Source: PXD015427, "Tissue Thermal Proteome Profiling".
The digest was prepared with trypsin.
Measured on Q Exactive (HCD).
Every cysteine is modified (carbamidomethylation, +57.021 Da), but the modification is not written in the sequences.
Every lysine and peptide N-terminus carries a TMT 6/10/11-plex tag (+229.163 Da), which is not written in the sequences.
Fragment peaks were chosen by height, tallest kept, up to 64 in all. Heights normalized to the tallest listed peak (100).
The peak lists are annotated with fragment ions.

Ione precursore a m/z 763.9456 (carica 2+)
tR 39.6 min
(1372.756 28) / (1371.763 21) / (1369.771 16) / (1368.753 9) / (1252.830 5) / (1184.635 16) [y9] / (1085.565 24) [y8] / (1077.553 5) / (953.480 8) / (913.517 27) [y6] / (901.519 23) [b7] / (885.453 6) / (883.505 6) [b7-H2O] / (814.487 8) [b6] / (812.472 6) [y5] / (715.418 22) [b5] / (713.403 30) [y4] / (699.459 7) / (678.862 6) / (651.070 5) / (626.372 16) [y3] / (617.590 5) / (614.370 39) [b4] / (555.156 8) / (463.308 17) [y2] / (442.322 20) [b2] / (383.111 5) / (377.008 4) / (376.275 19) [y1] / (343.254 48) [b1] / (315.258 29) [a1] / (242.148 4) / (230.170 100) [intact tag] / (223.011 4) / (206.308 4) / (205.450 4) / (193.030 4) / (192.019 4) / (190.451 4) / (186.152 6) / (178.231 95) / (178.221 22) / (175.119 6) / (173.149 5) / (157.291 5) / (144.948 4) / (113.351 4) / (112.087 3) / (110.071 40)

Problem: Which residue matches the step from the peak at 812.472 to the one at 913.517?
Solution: Between the peaks lies a gap of 101.045, matching threonine (T), for which the residue mass is 101.048.

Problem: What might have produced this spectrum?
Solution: {"LVGDTVSYSK": "firm"}

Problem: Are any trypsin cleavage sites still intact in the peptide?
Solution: There are none.

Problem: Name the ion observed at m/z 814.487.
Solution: The peak at m/z 814.487 is b6: the first 6 residues (LVGDTV), charge 1+.

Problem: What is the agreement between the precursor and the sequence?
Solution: Since the calculated m/z is 763.9452, the error works out to +0.6 ppm.